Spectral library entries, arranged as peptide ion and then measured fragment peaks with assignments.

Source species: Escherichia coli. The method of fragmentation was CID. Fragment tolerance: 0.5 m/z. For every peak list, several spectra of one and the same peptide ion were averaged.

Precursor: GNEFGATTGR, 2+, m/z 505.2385
155.20 4
172.10 8 b2+
175.20 2
232.20 9 y2+
277.10 4
283.10 2 b3-H2O+
284.10 11 b3-NH3+
301.10 16 b3+
333.20 19 y3+
366.00 4
387.10 2
401.90 5
403.00 8
404.10 2
410.60 3
419.90 10 y8++
430.10 5 b4-H2O+
431.00 16 b4-NH3+
432.10 2 b4-NH3+ 13C
434.20 50 y4+
435.30 5 y4+ 13C
448.00 24
449.10 2
451.50 2
460.30 2
461.20 2
469.60 2
470.20 5
474.40 3
477.00 2
478.60 6
482.50 3
483.50 3
487.10 80 b5-H2O+
487.80 53
489.10 3
489.90 2
496.10 64 precursor-H2O++
496.80 15
541.10 6
544.30 4 y6-H2O+
557.30 2
559.10 16 b6-NH3+
560.10 3 b6-NH3+ 13C
562.20 100 y6+
563.30 12 y6+ 13C
576.10 10 b6+
577.40 2
642.20 6
644.40 2
649.20 2
659.30 4 b7-H2O+
660.30 7 b7-NH3+
677.20 4 b7+
691.20 3
709.30 69 y7+
710.30 12 y7+ 13C
743.20 2
759.60 3
761.20 2 b8-NH3+
778.20 4 b8+
820.40 3 y8-H2O+
838.40 14 y8+
839.40 3 y8+ 13C
Confidence: high